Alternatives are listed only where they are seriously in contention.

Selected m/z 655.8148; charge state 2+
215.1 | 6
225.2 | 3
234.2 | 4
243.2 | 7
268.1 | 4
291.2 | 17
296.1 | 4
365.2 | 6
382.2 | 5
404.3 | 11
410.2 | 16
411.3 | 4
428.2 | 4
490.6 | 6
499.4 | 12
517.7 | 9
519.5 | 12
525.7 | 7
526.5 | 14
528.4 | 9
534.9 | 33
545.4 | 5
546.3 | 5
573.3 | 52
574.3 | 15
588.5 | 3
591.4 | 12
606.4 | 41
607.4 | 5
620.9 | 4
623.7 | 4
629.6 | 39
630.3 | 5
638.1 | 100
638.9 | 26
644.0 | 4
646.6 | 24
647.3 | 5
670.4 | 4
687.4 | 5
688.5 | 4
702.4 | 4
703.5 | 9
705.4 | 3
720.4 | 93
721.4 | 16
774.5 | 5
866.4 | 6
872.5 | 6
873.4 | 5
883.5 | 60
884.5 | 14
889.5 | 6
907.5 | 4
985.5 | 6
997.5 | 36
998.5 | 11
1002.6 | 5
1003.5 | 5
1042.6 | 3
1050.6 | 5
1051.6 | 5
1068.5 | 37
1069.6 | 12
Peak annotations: 215.1 a2 | 225.2 b2-H2O | 234.2 y2 | 243.2 b2 | 291.2 y3 | 296.1 b3-H2O | 404.3 y4 | 410.2 b4-H2O | 428.2 b4 | 499.4 y9++ | 519.5 y5 | 534.9 y10++ | 573.3 b5-H2O | 591.4 b5 or y11++ | 606.4 y6 | 607.4 y6 13C | 687.4 b6-H2O | 702.4 y7-H2O | 705.4 b6 | 720.4 y7 | 721.4 y7 13C | 774.5 b7-H2O | 866.4 y8-NH3 | 883.5 y8 | 884.5 y8 13C | 889.5 b8-H2O | 907.5 b8 | 997.5 y9 | 998.5 y9 13C | 1002.6 b9-H2O | 1003.5 b9-NH3 | 1050.6 y10-H2O | 1051.6 y10-NH3 | 1068.5 y10 | 1069.6 y10 13C
Call: ELANYNSDLGSK (prob. 0.99)
Modified residues: none; Molecular formula: C55H87N15O22; Precursor mass error: +0.0 ppm; Matched intensity: 63%; Backbone bonds with an ion: 9 of 11; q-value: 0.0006; Organism: Butyrivibrio fibrisolvens; Residues whose order the peaks leave open: E1-L2, S11-K12

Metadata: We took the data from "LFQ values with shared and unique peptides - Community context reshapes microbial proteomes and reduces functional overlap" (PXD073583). The sample: medium: YCFA medium. The peptides come from proteins digested with trypsin. Fragmentation type: CID. Fragment masses are of low resolution, good to about 0.5 m/z.